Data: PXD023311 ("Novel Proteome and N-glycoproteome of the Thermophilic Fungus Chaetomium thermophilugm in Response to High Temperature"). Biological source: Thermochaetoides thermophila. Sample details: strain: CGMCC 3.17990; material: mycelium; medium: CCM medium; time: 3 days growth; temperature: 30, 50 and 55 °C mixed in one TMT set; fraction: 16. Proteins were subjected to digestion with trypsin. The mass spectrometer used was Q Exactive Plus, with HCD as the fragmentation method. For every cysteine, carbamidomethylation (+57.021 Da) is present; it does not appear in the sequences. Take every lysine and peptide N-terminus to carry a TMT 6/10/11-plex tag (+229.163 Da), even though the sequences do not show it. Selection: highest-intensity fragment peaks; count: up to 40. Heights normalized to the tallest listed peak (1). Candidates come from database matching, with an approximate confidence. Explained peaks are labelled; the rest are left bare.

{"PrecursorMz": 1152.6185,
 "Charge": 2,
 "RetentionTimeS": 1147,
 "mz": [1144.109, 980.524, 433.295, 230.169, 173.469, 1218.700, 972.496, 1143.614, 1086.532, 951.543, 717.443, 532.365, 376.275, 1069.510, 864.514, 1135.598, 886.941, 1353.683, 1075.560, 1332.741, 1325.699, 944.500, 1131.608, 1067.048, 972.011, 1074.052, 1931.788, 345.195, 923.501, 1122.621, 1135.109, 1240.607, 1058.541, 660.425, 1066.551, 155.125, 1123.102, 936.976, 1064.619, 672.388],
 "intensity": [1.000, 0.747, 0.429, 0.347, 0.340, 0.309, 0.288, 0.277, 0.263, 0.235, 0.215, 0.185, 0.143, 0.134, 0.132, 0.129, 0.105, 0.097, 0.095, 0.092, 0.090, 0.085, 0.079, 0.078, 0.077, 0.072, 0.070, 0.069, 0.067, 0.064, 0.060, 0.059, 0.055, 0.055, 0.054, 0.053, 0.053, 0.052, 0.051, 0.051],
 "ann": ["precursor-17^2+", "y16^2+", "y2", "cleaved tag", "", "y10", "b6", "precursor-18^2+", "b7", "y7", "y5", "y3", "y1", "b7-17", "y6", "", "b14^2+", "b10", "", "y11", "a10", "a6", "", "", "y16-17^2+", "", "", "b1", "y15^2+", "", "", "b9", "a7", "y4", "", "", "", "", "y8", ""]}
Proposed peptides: {"DNVREENPGISFGQVGK": "99%"}
Precursor mass error: -2.2 ppm
Explained intensity: 82%
Bond coverage: 12 of 16
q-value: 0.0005
Protein: Non-histone chromosomal protein 6 (CTHT_0010300, G0S0K1)
Residues whose order the peaks leave open: V3-E6, P8-G9